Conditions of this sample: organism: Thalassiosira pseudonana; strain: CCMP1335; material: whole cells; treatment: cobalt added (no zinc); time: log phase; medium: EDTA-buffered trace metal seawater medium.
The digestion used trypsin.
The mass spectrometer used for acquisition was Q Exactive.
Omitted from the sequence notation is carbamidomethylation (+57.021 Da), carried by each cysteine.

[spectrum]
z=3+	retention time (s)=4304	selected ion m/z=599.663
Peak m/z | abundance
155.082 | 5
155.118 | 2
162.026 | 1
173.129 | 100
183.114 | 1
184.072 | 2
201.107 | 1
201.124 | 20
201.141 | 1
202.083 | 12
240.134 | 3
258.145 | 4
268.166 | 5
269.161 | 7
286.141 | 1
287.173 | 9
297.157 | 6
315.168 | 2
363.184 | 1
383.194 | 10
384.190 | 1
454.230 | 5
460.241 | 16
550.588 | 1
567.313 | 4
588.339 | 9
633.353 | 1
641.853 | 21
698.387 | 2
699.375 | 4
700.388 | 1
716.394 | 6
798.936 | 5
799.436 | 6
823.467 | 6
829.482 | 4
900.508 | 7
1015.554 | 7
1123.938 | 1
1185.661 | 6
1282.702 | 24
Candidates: {"TVGGSLPGLDAIQKPSEK": "secure, 99%"}
Share of listed intensity explained: 92%
Bonds covered: 12 of 17
From protein: Uncharacterized protein (THAPSDRAFT_23205, B8C429)
Observed mass: 1795.967 Da
Matched peaks: 155.082 -> internal PG, 173.129 -> a(2)+, 183.114 -> b(2)-H2O+, 184.072 -> internal GGS-H2O, 201.124 -> b(2)+, 202.083 -> internal GGS, 240.134 -> b(3)-H2O+, 258.145 -> b(3)+, 268.166 -> internal LPG, 286.141 -> internal GLD, 287.173 -> a(4)+, 297.157 -> b(4)-H2O+, 315.168 -> b(4)+, 363.184 -> y(3)+, 383.194 -> internal PGLD, 384.190 -> b(5)-H2O+, 454.230 -> internal PGLDA, 460.241 -> y(4)+, 567.313 -> internal PGLDAI, 588.339 -> y(5)+, 641.853 -> y(12)++, 699.375 -> y(6)-NH3+, 716.394 -> y(6)+, 798.936 -> y(16)++, 799.436 -> y(16)++ isotope, 829.482 -> y(7)+, 900.508 -> y(8)+, 1015.554 -> y(9)+, 1185.661 -> y(11)+, 1282.702 -> y(12)+